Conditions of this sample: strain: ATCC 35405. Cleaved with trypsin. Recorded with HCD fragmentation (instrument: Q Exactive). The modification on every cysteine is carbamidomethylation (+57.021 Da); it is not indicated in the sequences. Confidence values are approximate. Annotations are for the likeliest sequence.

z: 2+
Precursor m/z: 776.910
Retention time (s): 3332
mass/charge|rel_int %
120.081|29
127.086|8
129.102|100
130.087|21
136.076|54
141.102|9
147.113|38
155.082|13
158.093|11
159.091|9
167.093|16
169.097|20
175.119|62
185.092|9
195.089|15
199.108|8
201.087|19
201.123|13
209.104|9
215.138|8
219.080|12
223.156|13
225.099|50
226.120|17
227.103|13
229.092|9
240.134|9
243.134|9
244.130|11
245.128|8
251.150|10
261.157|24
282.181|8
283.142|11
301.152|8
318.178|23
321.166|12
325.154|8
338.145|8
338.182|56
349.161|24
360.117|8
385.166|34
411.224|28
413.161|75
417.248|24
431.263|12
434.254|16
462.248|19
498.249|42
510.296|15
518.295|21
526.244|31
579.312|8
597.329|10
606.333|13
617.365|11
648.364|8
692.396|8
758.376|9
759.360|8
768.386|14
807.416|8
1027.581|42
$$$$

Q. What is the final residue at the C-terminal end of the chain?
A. K (lysine).

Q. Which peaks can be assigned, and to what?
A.
129.102,y1-H2O
130.087,y1-NH3
147.113,y1
155.082,b2-CH4SO
219.080,b2
244.130,y2-NH3
261.157,y2
282.181,int(IPA)
301.152,y3-NH3
318.178,y3
349.161,b4-CH4SO
385.166,a4
411.224,int(PAIE)
413.161,b4
431.263,y4
462.248,b5-CH4SO
498.249,a5
510.296,int(PAIEV)
518.295,y5
526.244,b5
597.329,int(PAIEVS)
617.365,y6
807.416,b8
1027.581,y10

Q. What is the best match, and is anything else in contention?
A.
1. M(ox)AGHIPAIEVSIGNK [very high, 99%]

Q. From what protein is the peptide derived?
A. Peptidase A2 domain-containing protein (TDE_2520, Q73JW7), residues 305 to 319 (other genes whose proteins hold it: 1).

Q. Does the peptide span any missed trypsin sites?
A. There are none.

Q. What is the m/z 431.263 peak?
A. The peak at m/z 431.263 comes from y4, that is, the last 4 residues (IGNK), charge 1+.